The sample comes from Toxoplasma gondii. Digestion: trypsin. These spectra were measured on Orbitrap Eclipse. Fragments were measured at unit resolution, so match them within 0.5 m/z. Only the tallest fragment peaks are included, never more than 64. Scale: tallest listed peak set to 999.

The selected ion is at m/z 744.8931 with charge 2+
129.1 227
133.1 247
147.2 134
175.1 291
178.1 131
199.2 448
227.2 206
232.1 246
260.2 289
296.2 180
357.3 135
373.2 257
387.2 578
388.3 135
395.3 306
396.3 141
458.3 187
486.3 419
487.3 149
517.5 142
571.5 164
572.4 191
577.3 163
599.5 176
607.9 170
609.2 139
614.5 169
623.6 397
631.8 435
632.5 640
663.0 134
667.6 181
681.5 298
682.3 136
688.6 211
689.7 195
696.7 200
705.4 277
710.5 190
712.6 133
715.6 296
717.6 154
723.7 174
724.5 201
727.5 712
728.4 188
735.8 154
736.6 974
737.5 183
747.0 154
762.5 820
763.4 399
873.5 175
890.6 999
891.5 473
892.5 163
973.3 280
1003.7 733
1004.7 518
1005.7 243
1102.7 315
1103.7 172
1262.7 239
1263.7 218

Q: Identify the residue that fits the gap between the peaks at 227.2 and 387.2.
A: The residue matching the gap of 160.0 is cysteine (C) with carbamidomethylation, residue mass 160.0.

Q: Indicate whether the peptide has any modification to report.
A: Yes, list carbamidomethylation on C3 and carbamidomethylation on C10.

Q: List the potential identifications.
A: LLC(cam)VIQGQNC(cam)KR
Est. probability: 99%

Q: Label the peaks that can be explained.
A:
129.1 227 ?
133.1 247 ?
147.2 134 ?
175.1 291 y1
178.1 131 ?
199.2 448 a2
227.2 206 b2
232.1 246 ?
260.2 289 ?
296.2 180 ?
357.3 135 ?
373.2 257 ?
387.2 578 b3
388.3 135 b3+i
395.3 306 ?
396.3 141 ?
458.3 187 a4
486.3 419 b4
487.3 149 b4+i
517.5 142 ?
571.5 164 a5
572.4 191 ?
577.3 163 y4
599.5 176 b5
607.9 170 ?
609.2 139 ?
614.5 169 ?
623.6 397 ?
631.8 435 y10²⁺
632.5 640 ?
663.0 134 ?
667.6 181 ?
681.5 298 ?
682.3 136 ?
688.6 211 ?
689.7 195 ?
696.7 200 ?
705.4 277 y5
710.5 190 b6-NH3
712.6 133 ?
715.6 296 ?
717.6 154 ?
723.7 174 ?
724.5 201 ?
727.5 712 b6
728.4 188 b6+i
735.8 154 ?
736.6 974 ?
737.5 183 ?
747.0 154 ?
762.5 820 y6
763.4 399 y6+i
873.5 175 y7-NH3
890.6 999 y7
891.5 473 y7+i
892.5 163 ?
973.3 280 ?
1003.7 733 y8
1004.7 518 y8+i
1005.7 243 ?
1102.7 315 y9
1103.7 172 y9+i
1262.7 239 y10
1263.7 218 y10+i